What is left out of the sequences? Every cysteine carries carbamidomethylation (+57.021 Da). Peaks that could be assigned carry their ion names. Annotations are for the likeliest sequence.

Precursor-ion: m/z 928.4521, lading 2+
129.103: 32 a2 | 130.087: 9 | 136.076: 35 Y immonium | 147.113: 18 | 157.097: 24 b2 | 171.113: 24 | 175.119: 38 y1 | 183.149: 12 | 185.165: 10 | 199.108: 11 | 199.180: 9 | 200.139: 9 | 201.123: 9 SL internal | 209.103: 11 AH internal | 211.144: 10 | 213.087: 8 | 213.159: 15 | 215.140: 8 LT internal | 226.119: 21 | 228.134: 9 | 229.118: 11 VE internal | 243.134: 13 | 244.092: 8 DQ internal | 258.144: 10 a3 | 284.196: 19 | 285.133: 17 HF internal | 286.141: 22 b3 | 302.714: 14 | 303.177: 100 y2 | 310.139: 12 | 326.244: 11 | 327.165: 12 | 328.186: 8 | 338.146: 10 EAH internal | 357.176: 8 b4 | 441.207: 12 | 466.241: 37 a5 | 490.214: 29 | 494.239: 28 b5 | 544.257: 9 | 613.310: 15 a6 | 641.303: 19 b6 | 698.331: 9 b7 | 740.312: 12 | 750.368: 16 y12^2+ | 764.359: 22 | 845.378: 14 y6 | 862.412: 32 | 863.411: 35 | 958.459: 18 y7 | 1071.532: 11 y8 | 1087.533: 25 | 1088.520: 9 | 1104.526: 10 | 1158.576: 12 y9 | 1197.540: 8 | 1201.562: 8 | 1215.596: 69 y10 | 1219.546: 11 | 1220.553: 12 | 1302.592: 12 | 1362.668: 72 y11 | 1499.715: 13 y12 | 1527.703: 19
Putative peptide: GVEAHFGSLLTYYDQR
Conf.: 0.99
Molecular formula: C84H122N22O26
Calculated mass: 1854.8901 Da
Precursor mass error: -0.2 ppm
Share of listed intensity explained: 57%
Backbone bonds with an ion: 11 of 15
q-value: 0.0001
Protein: RRM domain-containing protein (hrpu-2, G4SPY0)
Taxon: Caenorhabditis elegans
Stretches of unproven order: G1-V2, T11-D14

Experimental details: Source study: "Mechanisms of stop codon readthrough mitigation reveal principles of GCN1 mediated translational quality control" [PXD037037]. Species listed for the study: Caenorhabditis elegans and Homo sapiens. The protease used was trypsin. These are HCD spectra acquired on Q Exactive HF.